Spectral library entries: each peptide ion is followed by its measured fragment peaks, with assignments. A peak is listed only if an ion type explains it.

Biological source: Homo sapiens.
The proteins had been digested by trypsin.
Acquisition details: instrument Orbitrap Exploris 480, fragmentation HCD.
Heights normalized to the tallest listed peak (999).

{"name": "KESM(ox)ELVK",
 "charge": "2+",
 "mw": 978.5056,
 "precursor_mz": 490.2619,
 "mz_values": [129.102,130.086,147.112,228.170,229.153,246.180,359.264,492.219,593.262,604.235,621.259,706.347,717.315,722.378,734.344,805.416,816.389,833.410],
 "intensity_values": [751,625,847,55,92,278,48,117,92,251,999,141,232,60,658,157,134,215],
 "label": ["y1-H2O+","y1-NH3+","y1+","y2-H2O+","y2-NH3+","y2+","y3+","b4+","a5+","b5-NH3+","b5+","a6+","b6-NH3+","y6+","b6+","a7+","b7-NH3+","b7+"]}
Chance of being right: 0.95